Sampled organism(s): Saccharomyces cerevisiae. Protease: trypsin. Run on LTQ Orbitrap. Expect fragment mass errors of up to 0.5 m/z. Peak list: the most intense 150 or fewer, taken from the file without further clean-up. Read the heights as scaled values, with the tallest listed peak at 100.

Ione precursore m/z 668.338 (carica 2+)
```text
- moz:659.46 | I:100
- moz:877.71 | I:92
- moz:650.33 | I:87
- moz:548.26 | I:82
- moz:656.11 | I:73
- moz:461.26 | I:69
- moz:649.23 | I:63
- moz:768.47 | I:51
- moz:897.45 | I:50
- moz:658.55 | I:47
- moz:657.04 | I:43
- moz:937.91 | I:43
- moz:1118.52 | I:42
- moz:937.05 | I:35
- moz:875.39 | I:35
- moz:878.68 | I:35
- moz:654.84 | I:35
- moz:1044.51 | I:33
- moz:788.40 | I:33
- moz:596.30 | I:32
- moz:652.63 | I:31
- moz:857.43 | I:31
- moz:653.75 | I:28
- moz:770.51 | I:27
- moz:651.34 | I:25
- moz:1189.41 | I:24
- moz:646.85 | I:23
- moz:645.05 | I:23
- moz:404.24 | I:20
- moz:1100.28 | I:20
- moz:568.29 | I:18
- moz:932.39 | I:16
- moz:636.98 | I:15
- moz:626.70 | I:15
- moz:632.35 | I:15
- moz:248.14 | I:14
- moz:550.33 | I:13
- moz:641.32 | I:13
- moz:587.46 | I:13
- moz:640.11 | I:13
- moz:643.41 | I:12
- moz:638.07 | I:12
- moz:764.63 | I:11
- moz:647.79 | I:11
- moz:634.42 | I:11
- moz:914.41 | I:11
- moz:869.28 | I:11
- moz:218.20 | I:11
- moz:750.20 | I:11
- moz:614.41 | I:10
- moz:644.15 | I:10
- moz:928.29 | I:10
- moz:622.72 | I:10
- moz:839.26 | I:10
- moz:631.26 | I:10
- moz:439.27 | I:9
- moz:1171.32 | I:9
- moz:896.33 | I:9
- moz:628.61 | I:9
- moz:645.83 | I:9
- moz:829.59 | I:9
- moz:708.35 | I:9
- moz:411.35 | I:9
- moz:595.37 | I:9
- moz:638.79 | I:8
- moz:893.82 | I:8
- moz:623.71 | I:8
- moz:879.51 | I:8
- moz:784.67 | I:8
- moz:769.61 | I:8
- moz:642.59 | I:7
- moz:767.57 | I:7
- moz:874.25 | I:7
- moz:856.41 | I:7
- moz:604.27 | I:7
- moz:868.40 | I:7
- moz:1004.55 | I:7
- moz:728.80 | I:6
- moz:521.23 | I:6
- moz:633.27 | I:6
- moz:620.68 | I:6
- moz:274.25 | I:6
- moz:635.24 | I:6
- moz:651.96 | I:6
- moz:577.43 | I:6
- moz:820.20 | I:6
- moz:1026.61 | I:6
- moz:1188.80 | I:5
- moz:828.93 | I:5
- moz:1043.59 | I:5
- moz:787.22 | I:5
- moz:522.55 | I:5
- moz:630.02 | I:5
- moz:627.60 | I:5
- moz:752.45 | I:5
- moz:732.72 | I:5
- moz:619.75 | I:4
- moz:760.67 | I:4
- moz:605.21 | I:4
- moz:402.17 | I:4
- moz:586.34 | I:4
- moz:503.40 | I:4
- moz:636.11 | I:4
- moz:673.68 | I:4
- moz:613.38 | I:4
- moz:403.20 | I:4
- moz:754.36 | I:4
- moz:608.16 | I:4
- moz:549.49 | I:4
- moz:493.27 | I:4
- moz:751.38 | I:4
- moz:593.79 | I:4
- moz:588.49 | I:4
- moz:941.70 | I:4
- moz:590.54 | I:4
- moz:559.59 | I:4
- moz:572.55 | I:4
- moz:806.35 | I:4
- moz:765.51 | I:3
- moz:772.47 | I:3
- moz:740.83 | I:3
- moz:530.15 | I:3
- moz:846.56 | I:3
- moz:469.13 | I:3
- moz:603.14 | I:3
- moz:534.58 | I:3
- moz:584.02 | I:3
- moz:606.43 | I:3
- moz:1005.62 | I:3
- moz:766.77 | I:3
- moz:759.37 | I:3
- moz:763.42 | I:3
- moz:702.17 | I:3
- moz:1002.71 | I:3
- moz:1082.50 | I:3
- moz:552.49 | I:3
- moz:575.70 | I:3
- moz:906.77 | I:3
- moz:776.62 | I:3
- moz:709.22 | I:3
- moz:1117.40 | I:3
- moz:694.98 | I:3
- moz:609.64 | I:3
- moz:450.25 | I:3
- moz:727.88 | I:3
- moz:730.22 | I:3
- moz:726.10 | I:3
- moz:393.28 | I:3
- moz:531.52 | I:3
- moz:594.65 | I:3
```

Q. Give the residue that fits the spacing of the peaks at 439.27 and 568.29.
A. The residue matching the gap of 129.02 is glutamate (E), residue mass 129.04.

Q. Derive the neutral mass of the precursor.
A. 1334.661 Da, i.e. (m/z − 1.00728) × 2.

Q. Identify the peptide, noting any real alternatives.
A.
#1 GSFFETLSGWAK[+6.0201] (confidence 99%)

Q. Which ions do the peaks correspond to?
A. 439.27 -> b4, 450.25 -> y4-NH3, 550.33 -> b5-H2O, 568.29 -> b5, 596.30 -> y10++, 640.11 -> y11++, 659.46 -> prec-H2O++, 768.47 -> y7, 769.61 -> y7 isotope, 869.28 -> b8, 897.45 -> y8, 1026.61 -> y9-H2O, 1044.51 -> y9

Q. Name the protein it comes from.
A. Acetyl-CoA carboxylase (ACC1, Q00955), residues 1864 to 1875.

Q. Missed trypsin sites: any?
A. None present.

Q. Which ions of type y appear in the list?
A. y7, y8, y9, y10 and y11.

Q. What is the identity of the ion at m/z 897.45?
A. m/z: 897.45 | Ion: y8 | Description: the last 8 residues (ETLSGWAK), charge 1+